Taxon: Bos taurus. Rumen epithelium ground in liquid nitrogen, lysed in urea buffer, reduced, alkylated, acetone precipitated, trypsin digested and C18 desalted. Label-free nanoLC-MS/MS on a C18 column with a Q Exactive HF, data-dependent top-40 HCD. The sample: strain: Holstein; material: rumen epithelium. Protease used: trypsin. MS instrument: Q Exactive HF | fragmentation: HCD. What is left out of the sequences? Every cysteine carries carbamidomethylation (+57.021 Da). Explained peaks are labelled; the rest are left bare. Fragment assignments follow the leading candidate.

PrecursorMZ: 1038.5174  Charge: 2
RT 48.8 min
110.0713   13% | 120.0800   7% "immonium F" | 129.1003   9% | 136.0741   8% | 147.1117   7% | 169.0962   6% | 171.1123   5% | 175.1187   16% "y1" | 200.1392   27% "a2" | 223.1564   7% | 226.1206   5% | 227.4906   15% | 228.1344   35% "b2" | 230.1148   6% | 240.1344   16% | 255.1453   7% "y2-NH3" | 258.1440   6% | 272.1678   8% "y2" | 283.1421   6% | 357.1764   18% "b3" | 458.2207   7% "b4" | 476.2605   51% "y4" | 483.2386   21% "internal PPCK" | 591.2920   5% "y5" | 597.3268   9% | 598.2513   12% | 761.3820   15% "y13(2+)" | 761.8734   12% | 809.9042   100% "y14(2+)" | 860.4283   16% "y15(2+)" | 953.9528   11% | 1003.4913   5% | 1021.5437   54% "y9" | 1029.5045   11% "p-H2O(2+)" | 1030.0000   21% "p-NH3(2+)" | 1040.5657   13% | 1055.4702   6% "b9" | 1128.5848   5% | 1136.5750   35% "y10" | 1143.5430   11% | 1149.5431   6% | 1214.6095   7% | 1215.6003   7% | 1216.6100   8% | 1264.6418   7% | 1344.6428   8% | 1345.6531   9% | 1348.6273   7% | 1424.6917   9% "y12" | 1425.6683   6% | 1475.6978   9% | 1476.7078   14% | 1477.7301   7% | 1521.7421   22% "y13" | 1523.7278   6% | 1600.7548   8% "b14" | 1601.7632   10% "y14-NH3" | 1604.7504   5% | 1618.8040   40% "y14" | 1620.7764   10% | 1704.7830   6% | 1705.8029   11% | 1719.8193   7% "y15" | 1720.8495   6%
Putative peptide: NLETPPCKN[+0.9840]GFLLDGFPR (confidence 0.99)
Modified residues: deamidation on N9
Formula: C93H142N24O28S
Intensity explained: 63%
Bond coverage: 11 of 17
Order not fixed by the main ion series: N1-L2, C7-K8, G10-L13, G15-F16